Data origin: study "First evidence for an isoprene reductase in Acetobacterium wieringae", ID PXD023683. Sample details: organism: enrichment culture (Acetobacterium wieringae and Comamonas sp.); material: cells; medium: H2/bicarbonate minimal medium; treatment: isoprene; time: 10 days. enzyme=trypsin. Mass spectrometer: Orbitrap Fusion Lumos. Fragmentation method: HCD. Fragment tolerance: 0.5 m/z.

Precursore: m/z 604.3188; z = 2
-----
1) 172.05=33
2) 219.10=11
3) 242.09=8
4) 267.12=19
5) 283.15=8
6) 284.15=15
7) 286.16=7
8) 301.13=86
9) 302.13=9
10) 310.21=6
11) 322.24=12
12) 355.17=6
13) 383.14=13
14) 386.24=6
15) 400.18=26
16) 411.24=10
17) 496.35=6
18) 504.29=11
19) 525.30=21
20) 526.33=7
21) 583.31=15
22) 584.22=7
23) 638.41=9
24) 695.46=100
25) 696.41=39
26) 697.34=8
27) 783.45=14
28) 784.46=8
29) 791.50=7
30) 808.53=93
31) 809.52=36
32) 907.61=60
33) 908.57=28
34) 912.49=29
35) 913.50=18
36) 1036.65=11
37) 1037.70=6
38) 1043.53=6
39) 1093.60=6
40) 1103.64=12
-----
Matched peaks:
y2 +YK: 310.21
y3 +T: 411.24
y4 +N: 525.30
y5 +I: 638.41
y6 +G: 695.46
y7 +I: 808.53
y8 +V: 907.61
y9 +E: 1036.65
y10 +G: 1093.60
b2 +NG: 172.05
b3 +E: 301.13
b4 +V: 400.18
y7-NH3: 791.50
b3-H2O: 283.15
b3-NH3: 284.15
b4-NH3: 383.14
b5-NH3: 496.35
b10-H2O: 1043.53
y4 isotope: 526.33
y6 isotope: 696.41
y7 isotope: 809.52
y8 isotope: 908.57
y9 isotope: 1037.70
Possible peptides: {"NGEVIGINTYK": "99%"}
Modifications: none
Chemical formula: C53H86N14O18
Calculated monoisotopic mass: 1206.6245 Da
Error: -1.2 ppm
Matched intensity: 76%
Bond coverage: 9 of 10
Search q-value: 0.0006
Order taken from the database: Y10-K11